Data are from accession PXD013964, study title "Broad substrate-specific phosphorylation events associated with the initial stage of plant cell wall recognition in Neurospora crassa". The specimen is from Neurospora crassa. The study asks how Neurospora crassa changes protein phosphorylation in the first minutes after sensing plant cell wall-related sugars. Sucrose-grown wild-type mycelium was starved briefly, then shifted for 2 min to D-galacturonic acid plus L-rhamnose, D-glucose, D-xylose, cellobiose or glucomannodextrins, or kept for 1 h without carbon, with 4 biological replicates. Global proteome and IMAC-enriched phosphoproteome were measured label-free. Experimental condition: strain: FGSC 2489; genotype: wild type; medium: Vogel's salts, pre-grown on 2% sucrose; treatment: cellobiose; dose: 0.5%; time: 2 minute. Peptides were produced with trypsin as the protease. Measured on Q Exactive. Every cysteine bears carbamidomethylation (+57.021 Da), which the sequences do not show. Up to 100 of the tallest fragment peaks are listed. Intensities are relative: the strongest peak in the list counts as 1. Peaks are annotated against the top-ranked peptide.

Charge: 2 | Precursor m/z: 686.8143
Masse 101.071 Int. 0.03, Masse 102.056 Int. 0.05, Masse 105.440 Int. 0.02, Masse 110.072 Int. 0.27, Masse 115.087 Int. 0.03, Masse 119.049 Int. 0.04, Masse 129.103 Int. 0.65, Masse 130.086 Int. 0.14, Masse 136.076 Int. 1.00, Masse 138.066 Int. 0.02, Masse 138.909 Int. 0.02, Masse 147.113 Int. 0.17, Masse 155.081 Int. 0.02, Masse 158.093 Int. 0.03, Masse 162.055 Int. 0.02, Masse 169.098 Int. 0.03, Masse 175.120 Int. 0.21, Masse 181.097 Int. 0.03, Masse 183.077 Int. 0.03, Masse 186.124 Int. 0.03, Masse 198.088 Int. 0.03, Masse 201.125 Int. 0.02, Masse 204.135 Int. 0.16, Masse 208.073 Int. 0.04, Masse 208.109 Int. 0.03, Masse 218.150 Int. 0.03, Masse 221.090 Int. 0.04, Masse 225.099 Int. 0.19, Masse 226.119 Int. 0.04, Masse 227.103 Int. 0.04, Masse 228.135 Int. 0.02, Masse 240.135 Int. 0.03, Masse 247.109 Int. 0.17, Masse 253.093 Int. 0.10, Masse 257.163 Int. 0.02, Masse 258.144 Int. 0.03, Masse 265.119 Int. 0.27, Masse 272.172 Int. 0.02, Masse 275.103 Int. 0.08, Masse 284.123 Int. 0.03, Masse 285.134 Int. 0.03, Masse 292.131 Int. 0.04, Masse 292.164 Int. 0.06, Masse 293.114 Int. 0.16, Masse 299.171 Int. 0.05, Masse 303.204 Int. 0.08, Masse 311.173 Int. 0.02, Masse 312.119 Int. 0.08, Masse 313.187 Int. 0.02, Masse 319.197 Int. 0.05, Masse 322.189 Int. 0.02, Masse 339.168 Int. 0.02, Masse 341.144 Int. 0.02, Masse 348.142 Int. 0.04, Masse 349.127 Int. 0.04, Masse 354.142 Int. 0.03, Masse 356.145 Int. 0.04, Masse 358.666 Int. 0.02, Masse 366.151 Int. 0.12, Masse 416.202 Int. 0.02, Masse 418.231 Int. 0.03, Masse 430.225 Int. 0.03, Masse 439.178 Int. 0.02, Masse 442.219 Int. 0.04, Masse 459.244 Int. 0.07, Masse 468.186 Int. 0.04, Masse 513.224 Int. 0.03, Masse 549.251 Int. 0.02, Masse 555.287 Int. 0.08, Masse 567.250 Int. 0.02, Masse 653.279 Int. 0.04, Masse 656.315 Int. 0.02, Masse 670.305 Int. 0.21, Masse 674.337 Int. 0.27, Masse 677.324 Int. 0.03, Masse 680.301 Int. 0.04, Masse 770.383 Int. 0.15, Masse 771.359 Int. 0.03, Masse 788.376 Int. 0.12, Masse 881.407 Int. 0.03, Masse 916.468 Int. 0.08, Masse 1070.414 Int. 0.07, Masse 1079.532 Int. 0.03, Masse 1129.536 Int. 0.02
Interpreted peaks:
immonium Y 136.076
y1-H2O 129.103
immonium H 110.072
y1 147.113
y2 204.135
y7 770.383
y1-NH3 130.086
y5 555.287
b3 312.119
y3 303.204
b9 1070.414
immonium E 102.056
SQHD internal 468.186
b2 183.077
y8-NH3 881.407
immonium Q 101.071
a3 284.123
y4 418.231
y2-H2O 186.124
a2 155.081
ID: (-17.03)-QAEYQSQHDVGK (probable)
PTMs: cyclisation to pyroglutamate on the N-terminus; Elemental formula: C58H85N17O22; Theoretical neutral mass: 1371.6055 Da; Precursor mass error: +6.2 ppm; Intensity explained: 47%; Bonds covered: 8 of 11; Protein's organism: Neurospora crassa; Order not fixed by the main ion series: Q1-A2, Y4-Q5, S6-Q7